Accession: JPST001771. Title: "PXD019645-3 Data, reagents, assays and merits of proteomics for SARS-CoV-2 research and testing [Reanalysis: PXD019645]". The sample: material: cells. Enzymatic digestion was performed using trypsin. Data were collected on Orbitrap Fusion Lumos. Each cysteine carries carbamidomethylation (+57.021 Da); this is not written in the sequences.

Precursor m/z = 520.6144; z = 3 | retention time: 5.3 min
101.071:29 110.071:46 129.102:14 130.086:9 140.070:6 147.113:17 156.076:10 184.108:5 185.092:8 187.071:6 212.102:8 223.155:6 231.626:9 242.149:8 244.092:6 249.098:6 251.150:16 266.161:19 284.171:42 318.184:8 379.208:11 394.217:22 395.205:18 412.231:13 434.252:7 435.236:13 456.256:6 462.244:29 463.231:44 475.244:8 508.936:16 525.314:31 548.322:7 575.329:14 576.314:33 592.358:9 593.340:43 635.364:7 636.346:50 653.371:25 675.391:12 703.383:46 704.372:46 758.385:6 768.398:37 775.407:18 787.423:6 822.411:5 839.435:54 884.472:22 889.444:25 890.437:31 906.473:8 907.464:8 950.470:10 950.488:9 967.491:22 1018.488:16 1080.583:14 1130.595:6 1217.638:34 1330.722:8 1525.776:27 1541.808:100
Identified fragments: 147.113 y1 | 284.171 y2 | 412.231 y3 | 525.314 y4 | 653.371 y5 | 768.398 y6 | 839.435 y7 | 967.491 y8 | 1080.583 y9 | 1217.638 y10 | 1330.722 y11 | 593.340 b5 | 907.464 b8 | 129.102 y1-H2O | 130.086 y1-NH3 | 266.161 y2-H2O | 394.217 y3-H2O | 395.205 y3-NH3 | 636.346 y5-NH3 | 822.411 y7-NH3 | 950.470 y8-NH3 | 475.244 y8-H2O 2+ | 212.102 b2-H2O | 462.244 b4-H2O | 463.231 b4-NH3 | 231.626 b4-H2O 2+ | 575.329 b5-H2O | 576.314 b5-NH3 | 703.383 b6-H2O | 704.372 b6-NH3 | 775.407 b7-NH3 | 889.444 b8-H2O | 890.437 b8-NH3 | 1018.488 b9-NH3 | 1130.595 b10-H2O | 101.071 a1 | 187.071 internal AD | 223.155 internal IH-CO | 242.149 internal LQ | 244.092 internal DQ | 251.150 internal IH | 379.208 internal HLQ | 110.071 immonium H
Putative IDs: {"QTIHLQADQLQHK": "99%"}
Monoisotopic mass: 1558.8216 Da
Precursor error: -0.1 ppm
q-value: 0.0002
Observed mass: 1558.821 Da
Residues the ladder does not order: Q1-T2